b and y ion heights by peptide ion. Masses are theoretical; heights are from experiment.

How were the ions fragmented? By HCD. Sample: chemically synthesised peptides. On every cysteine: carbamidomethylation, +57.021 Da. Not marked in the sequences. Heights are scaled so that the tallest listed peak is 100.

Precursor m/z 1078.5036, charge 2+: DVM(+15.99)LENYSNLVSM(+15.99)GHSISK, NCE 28
234.145 24 y2
362.138 80 b3
434.261 24 y4
475.222 36 b4
604.265 44 b5
628.341 12 y6
718.308 8 b6
841.396 8 y15(2+)
862.409 100 y8
881.371 32 b7
897.938 8 y16(2+)
961.477 52 y9
971.456 52 y17(2+)
1020.990 8 y18(2+)
1074.561 28 y10
1188.604 12 y11
1195.530 12 b10
1275.636 68 y12
1294.598 12 b11
1438.699 20 y13
1552.742 28 y14

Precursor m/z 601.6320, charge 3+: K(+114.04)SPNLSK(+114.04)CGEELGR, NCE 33
175.119 7 y1
232.140 15 y2
271.140 6 b4(2+)
330.177 26 b2
345.224 20 y3
371.198 4 b6(2+)
410.685 8 y7(2+)
427.230 2 b3
474.267 24 y4
492.267 3 b7(2+)
531.753 17 y8(2+)
541.273 7 b4
572.282 2 b8(2+)
575.269 9 y9(2+)
603.310 18 y5
631.812 7 y10(2+)
654.357 22 b5
660.331 83 y6
688.833 5 y11(2+)
729.836 3 b11(2+)
737.359 72 y12(2+)
741.389 7 b6
780.875 9 y13(2+)
820.362 100 y7
983.527 2 b7
1062.500 18 y8
1149.532 23 y9
1262.616 9 y10
1376.659 2 y11

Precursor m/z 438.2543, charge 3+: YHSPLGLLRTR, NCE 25
301.130 28 b2
388.162 4 b3
463.301 23 y8(2+)
506.817 100 y9(2+)
575.346 6 y10(2+)

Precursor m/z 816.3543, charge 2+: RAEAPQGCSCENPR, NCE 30
175.119 21 y1
228.146 8 b2
272.172 58 y2
357.188 83 b3
386.215 79 y3
428.225 50 b4
515.257 12 y4
602.745 8 y10(2+)
653.337 29 b6
738.304 8 y13(2+)
762.320 12 y6
870.389 12 b8
957.421 12 b9
979.372 12 y8
1117.451 12 b10
1204.483 50 y10
1246.494 83 b11
1275.521 88 y11
1360.537 100 b12
1404.563 17 y12
1457.590 17 b13
1475.600 50 y13

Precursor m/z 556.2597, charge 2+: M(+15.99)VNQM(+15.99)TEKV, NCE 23
118.086 2 y1
246.181 37 y2
247.111 40 b2
361.154 9 b3
375.224 9 y3
433.208 4 y7(2+)
476.271 10 y4
489.213 11 b4
497.720 17 b8(2+)
623.307 13 y5
636.248 9 b5
737.296 7 b6
751.365 19 y6
865.408 100 y7
866.338 42 b7
964.477 8 y8
994.433 4 b8

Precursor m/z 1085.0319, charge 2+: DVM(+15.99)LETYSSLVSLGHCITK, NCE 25
248.160 17 y2
362.138 79 b3
475.222 35 b4
521.275 10 y4
604.265 35 b5
705.312 19 b6
715.356 75 y6
828.440 15 y7
904.467 12 y16(2+)
915.472 100 y8
955.408 17 b8
977.984 35 y17(2+)
1014.540 67 y9
1214.656 35 y11
1301.688 73 y12
1464.752 33 y13
1565.799 60 y14
1694.842 15 y15